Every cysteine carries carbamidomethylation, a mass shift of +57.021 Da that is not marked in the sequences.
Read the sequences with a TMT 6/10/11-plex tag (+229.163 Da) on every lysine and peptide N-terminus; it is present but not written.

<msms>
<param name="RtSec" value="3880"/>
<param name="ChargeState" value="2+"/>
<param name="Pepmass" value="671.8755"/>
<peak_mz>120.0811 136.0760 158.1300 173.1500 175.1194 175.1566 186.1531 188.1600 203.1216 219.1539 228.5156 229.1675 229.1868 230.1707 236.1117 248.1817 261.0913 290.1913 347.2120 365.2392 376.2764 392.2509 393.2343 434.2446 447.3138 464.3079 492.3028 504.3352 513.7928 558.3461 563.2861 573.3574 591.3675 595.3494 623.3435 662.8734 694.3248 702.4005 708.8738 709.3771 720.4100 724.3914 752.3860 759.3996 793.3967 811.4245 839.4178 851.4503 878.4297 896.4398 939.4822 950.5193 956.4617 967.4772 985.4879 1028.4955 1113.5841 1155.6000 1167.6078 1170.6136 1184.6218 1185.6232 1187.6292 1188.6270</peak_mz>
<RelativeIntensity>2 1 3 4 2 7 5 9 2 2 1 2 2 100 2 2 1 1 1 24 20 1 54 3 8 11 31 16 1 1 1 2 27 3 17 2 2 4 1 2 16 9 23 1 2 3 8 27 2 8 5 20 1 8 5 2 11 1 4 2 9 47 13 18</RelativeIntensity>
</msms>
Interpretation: YVMESGAK [very high]
Calculated monoisotopic mass: 1341.7368 Da | Intensity explained: 72% | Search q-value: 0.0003 | Protein: Small ribosomal subunit protein uS3 (RPS3, P05750) | Location: 125-132 | Neutral mass: 1341.736 Da | Residues whose order the peaks leave open: none
Peak assignments: imm. Y at 136.0760, cleaved tag at 230.1707, int ME at 261.0913, a1 at 365.2392, y1 at 376.2764, b1 at 393.2343, y2 at 447.3138, a2 at 464.3079, b2 at 492.3028, y3 at 504.3352, y4-H2O at 573.3574, y4 at 591.3675, a3 at 595.3494, b3 at 623.3435, precursor-H2O(2+) at 662.8734, y5-H2O at 702.4005, y5 at 720.4100, a4 at 724.3914, b4 at 752.3860, a5 at 811.4245, b5 at 839.4178, y6 at 851.4503, b6-H2O at 878.4297, b6 at 896.4398, a7 at 939.4822, y7 at 950.5193, b7 at 967.4772

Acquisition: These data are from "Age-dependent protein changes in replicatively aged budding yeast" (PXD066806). Organism(s): Saccharomyces cerevisiae. The study asks which nuclear proteins change in abundance in the earliest stages of replicative aging in budding yeast. Nuclei from young daughter cells (about 0-2 generations) and moderately aged mother cells (about 6-7 generations) from mini-chemostat aging devices were compared by TMT proteomics, with 5 biological replicates per group multiplexed together. Sample details: strain: BY4743 (diploid); material: isolated nuclei. Protease: trypsin. MS/MS acquired on Q Exactive.